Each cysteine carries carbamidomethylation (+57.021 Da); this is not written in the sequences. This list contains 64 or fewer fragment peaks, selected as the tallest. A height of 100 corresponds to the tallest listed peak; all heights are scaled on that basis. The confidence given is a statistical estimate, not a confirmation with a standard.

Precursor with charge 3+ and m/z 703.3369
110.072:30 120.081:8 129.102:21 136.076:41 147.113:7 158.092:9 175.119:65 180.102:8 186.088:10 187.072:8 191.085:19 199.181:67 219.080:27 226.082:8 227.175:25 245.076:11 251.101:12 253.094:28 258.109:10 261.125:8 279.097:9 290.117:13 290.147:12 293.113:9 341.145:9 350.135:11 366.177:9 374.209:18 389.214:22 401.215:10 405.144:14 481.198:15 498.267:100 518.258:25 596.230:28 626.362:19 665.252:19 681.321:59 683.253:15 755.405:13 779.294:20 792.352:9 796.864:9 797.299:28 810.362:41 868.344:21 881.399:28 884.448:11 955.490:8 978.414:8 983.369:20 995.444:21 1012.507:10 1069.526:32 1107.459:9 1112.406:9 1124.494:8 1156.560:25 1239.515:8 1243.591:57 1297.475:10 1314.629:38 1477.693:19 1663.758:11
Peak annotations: 175.119 [y1 +R] | 401.215 [y3 +PE] | 498.267 [y4 +P] | 626.362 [y5 +K] | 755.405 [y6 +E] | 884.448 [y7 +E] | 955.490 [y8 +A] | 1012.507 [y9 +G] | 1069.526 [y10 +G] | 1156.560 [y11 +S] | 1243.591 [y12 +S] | 1314.629 [y13 +A] | 1477.693 [y14 +Y] | 796.864 [y15 2+ +D] | 1663.758 [y16 +A] | 227.175 [b2 +LI] | 374.209 [b3 +M(+15.99)] | 158.092 [y1-NH3] | 199.181 [a2] | 186.088 [int(GGA)] | 187.072 [int(AD)] | 191.085 [int(M(+15.99)A-CO)] | 219.080 [int(M(+15.99)A)] | 251.101 [int(DY-CO)] | 258.109 [int(AAD)] | 261.125 [int(IM(+15.99))] | 279.097 [int(DY)] | 290.117 [int(M(+15.99)AA)] | 350.135 [int(ADY)] | 405.144 [int(M(+15.99)AAD)] | 136.076 [imm(Y)]
Leading candidate: LIM(+15.99)AADYASSGGAEEKPPER, probability 99%
Calculated monoisotopic mass: 2106.9892 Da; Precursor error: -0.1 ppm; Matched intensity: 55%; Bond coverage: 17 of 19; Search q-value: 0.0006; Precursor neutral mass: 2106.989 Da

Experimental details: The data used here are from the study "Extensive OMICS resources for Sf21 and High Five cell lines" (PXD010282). The study's record names Spodoptera frugiperda and Trichoplusia ni. Proteolysis was carried out with trypsin. Fragment m/z values are singly charged equivalents where a charge could be assigned, and as recorded otherwise.